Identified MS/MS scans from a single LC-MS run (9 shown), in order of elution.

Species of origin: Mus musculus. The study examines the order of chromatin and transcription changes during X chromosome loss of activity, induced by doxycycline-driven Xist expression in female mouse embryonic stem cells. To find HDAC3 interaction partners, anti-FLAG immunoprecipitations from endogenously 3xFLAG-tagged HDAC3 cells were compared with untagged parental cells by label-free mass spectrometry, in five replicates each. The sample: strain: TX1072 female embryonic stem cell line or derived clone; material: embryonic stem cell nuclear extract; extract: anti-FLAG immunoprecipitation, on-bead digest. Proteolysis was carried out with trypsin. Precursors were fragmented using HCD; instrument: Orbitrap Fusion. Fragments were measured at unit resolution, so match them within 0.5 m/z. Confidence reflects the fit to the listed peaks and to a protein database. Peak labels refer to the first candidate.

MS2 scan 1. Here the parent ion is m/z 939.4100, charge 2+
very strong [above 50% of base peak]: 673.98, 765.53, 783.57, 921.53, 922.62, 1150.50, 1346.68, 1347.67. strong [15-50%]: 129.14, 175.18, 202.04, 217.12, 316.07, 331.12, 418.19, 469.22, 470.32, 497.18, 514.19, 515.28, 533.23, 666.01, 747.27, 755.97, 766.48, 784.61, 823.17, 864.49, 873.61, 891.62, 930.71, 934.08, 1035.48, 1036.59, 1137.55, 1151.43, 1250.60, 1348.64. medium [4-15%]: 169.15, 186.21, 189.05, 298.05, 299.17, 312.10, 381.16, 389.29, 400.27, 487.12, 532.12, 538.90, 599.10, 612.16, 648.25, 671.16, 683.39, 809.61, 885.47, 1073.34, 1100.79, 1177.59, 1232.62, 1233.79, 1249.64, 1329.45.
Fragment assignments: 175.18 y1 +R; 389.29 y3 +LT; 533.23 y5 +GS; 648.25 y6 +D; 864.49 y8 +SE; 921.53 y9 +G; 1035.48 y10 +N; 1150.50 y11 +D; 1249.64 y12 +V; 1346.68 y13 +P; 673.98 y13^2; 217.12 b2 +SE; 331.12 b3 +N; 418.19 b4 +S; 532.12 b5 +N; 1232.62 y12-17; 765.53 y15-18^2; 400.27 b4-18; 514.19 b5-18; 189.05 a2; 515.28 b5-17 or y5-18; 930.71 precursor-18^2; 1151.43 y11 isotope; 1347.67 y13 isotope
Ranked matches:
1) SENSNPVDNGSEDGSLTR (99%)

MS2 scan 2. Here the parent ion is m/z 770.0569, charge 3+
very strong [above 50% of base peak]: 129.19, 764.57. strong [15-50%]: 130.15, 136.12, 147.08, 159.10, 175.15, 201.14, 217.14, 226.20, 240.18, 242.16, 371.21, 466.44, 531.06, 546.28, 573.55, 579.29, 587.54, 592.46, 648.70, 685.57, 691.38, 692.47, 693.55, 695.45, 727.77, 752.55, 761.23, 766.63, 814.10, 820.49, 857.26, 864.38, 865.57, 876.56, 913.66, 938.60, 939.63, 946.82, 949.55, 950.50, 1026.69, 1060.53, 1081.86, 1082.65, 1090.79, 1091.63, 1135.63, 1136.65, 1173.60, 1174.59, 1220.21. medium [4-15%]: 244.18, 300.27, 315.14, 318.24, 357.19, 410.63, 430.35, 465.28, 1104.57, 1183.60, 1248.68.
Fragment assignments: 147.08 y1 +K; 318.24 y3 +GN; 465.28 y4 +F; 579.29 y5 +N; 692.47 y6 +L; 820.49 y7 +K; 949.55 y8 +E; 1135.63 y9 +W; 1248.68 y10 +I; 1090.79 y19^2; 727.77 y19^3; 315.14 b3 +KEG; 430.35 b4 +D; 466.44 b9^2; 1060.53 b10 +E; 531.06 b10^2; 1173.60 b11 +I; 587.54 b11^2; 129.19 y1-18; 244.18 y2-17; 240.18 b2-18; 913.66 b16-18^2; 1081.86 b19^2 or y19-18^2; 159.10 imm. W; 693.55 y6 isotope; 1136.65 y9 isotope
Ranked matches:
1) KEGDKSQSAEIWEKLNFGNK (99%)

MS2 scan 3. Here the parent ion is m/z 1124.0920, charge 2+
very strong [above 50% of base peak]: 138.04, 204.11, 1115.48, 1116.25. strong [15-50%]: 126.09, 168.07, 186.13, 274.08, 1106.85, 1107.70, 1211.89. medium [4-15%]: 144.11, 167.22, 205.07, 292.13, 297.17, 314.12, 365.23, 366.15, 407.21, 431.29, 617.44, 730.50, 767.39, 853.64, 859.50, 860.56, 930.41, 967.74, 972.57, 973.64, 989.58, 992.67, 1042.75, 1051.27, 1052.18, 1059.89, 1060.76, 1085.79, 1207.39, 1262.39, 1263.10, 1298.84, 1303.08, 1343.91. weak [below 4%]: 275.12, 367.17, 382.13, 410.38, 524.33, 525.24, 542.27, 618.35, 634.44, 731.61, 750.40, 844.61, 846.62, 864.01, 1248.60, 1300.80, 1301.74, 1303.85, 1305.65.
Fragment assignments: 431.29 y3 +KRK; 617.44 y5 +GE; 730.50 y6 +L; 859.50 y7 +E; 972.57 y8 +L; 1085.79 y9 +L; 1300.80 y11 +QS; 853.64 y14^2 +NQY; 967.74 y16^2 +ID; 186.13 b2 +QG; 314.12 b3 +Q; 542.27 b5 +ID; 168.07 b2-18; 297.17 b3-17; 410.38 b4-17; 524.33 b5-18; 525.24 b5-17; 767.39 b7-17; 930.41 b8-17; 1115.48 precursor-18^2; 618.35 y5 isotope; 731.61 y6 isotope; 860.56 y7 isotope; 1301.74 y11 isotope
Ranked matches:
1) QGQIDNQYQSLLELGEKRK (99%)

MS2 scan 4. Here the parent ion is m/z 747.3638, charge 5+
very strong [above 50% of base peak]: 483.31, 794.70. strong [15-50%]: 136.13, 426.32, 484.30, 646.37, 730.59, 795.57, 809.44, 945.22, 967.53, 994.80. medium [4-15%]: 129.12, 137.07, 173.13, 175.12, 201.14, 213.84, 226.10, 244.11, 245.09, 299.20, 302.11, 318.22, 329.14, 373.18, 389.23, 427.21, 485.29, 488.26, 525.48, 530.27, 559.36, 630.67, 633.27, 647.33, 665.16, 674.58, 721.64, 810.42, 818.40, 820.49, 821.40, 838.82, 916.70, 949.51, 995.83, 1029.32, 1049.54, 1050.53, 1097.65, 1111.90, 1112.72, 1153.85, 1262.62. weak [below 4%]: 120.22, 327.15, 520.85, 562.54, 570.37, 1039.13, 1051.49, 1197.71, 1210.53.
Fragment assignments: 175.12 y1 +R; 329.14 y3 +PG; 426.32 y4 +P; 213.84 y4^2; 483.31 y5 +G; 646.37 y6 +Y; 809.44 y7 +Y; 967.53 y9 +GT; 1210.53 y11 +NE; 201.14 b2 +VT; 1049.54 b9; 525.48 b9^2; 730.59 b13^2; 794.70 b14^2 +Q; 916.70 b16^2 +PM(+15.99); 945.22 b17^2 +G; 994.80 b18^2 +V; 1111.90 b20^2 +SF; 1197.71 b22^2 +TA; 949.51 y9-18; 173.13 a2; 630.67 b11^2 or b17^3; 120.22 imm. F; 136.13 imm. Y; 427.21 y4 isotope; 484.30 y5 isotope; 647.33 y6 isotope; 810.42 y7 isotope
Ranked matches:
1) VTFHNKGQHPLSIQPM(+15.99)GVSFTAENEGTYYGPPGR (99%)

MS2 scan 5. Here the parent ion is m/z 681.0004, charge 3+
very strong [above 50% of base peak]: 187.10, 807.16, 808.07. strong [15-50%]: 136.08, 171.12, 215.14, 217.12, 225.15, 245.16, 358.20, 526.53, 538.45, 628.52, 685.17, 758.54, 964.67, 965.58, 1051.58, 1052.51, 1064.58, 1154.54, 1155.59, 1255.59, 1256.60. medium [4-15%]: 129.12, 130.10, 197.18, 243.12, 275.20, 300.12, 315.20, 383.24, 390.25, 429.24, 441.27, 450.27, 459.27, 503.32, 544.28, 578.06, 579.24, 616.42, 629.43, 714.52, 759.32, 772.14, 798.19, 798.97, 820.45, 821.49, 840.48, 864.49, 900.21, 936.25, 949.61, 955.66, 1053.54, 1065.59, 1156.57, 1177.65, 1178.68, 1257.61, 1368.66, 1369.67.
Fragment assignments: 450.27 y3 +FRK; 840.48 y6 +FNE; 1051.58 y8 +PN; 526.53 y8^2; 1154.54 y9 +C; 578.06 y9^2; 1255.59 y10 +T; 628.52 y10^2; 1368.66 y11 +L; 685.17 y11^2; 758.54 y12^2 +F; 807.16 y13^2 +P; 538.45 y13^3; 900.21 y15^2 +GE; 243.12 b2 +EL; 300.12 b3 +G; 429.24 b4 +E; 544.28 b10^2; 129.12 y1-18; 225.15 b2-18; 215.14 a2; 1052.51 y8 isotope; 1155.59 y9 isotope; 1256.60 y10 isotope; 1369.67 y11 isotope
Ranked matches:
1) ELGEPFLTCPNFNEFRK (99%)

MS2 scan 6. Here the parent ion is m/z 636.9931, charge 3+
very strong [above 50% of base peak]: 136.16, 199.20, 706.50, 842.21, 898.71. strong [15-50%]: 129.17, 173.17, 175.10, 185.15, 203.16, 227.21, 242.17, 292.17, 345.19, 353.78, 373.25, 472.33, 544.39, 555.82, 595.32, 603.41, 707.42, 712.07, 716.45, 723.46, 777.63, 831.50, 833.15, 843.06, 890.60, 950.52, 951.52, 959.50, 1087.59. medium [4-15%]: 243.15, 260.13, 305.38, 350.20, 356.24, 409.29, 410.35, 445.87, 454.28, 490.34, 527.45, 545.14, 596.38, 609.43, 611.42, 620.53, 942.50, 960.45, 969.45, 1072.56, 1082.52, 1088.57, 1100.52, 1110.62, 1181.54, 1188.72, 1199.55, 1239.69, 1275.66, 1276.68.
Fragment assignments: 175.10 y1 +R; 409.29 y3 +FS; 595.32 y5 +SV; 723.46 y6 +Q; 950.52 y8 +NL; 1087.59 y9 +H; 544.39 y9^2; 1188.72 y10 +T; 1275.66 y11 +S; 712.07 y12^2 +F; 777.63 y13^2 +M; 842.21 y14^2 +E; 898.71 y15^2 +L; 227.21 b2 +IL; 356.24 b3 +E; 959.50 b8; 490.34 y4-18; 833.15 y14-18^2; 199.20 a2; 596.38 y5 isotope; 951.52 y8 isotope; 960.45 b8 isotope; 1088.57 y9 isotope; 1276.68 y11 isotope
Ranked matches:
1) ILEMFSTHNLQSVFSR (99%)

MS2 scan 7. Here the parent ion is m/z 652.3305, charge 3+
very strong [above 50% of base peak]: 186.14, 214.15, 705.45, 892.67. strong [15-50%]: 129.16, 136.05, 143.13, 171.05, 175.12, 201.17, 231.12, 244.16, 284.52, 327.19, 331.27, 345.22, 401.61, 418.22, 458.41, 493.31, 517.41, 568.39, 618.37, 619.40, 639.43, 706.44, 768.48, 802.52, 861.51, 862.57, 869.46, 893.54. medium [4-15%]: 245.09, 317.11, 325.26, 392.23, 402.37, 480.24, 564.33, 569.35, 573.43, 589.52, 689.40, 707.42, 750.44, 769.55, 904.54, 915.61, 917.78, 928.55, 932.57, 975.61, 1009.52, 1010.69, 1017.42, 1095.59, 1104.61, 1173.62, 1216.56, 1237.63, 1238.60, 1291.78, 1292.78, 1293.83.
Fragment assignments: 175.12 y1 +R; 317.11 y3 +AA; 418.22 y4 +T; 517.41 y5 +V; 618.37 y6 +T; 705.45 y7 +S; 861.51 y9 +GV; 1237.63 y13; 214.15 b2 +NV; 327.19 b3 +I; 458.41 b4 +M; 186.14 a2; 706.44 y7 isotope; 862.57 y9 isotope; 1238.60 y13 isotope
Ranked matches:
1) NVIMFLGDGM(+15.99)GVSTVTAAR (95%)

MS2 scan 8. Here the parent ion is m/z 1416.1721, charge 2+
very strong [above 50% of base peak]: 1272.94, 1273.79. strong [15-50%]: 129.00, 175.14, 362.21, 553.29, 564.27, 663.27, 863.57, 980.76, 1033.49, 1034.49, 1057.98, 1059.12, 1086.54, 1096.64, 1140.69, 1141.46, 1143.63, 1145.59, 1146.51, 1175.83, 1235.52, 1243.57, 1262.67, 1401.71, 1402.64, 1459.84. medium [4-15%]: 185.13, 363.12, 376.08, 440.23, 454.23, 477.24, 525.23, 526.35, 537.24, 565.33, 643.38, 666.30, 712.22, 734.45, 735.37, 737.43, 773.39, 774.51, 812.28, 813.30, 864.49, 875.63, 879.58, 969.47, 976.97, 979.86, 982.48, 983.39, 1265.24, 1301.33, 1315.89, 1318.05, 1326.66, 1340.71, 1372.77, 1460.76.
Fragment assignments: 362.21 y4; 477.24 y5 +D; 564.27 y6 +S; 663.27 y7 +V; 734.45 y8 +A; 1033.49 y11 +GLE; 1146.51 y12 +L; 1401.71 y15 +PGT; 982.48 y21^2; 440.23 b5; 553.29 b6 +I; 666.30 b7 +L; 983.39 b10 +CVD; 1086.54 b11 +C; 525.23 a6; 1145.59 a12; 129.00 a2 or y1-18; 565.33 y6 isotope; 1034.49 y11 isotope; 1402.64 y15 isotope
Ranked matches:
1) VGEPGILCVDCSEAGPGTLGLEAVSDSGAK (99%)

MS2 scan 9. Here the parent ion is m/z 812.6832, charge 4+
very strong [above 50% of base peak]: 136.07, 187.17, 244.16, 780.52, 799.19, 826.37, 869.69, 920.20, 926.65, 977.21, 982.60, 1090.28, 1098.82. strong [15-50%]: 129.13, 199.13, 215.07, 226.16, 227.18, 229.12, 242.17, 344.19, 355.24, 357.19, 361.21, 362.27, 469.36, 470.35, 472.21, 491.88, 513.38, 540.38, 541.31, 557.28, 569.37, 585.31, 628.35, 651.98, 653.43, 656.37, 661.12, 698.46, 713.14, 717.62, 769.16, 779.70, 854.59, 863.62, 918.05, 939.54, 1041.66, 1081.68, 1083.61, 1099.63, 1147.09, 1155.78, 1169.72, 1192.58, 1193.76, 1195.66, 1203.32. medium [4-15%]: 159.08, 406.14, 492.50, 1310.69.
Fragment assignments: 244.16 y2 +PK; 513.38 y4 +LR; 628.35 y5 +D; 982.60 y8 +PEK; 491.88 y8^2; 1081.68 y9 +V; 1195.66 y10 +N; 1310.69 y11 +D; 769.16 y13^2 +LI; 869.69 y15^2 +NS; 926.65 y16^2 +N; 977.21 y17^2 +T; 651.98 y17^3; 1041.66 y18^2 +E; 1098.82 y19^2 +N; 229.12 b2 +LD; 344.19 b3 +D; 472.21 b4 +Q; 585.31 b5 +I; 698.46 b6 +L; 826.37 b7 +Q; 939.54 b8 +L; 470.35 b8^2; 129.13 y1-18; 226.16 y2-18; 557.28 a5
Ranked matches:
1) LDDQILQLLNETNNSLIDNVPEKDLRPK (99%)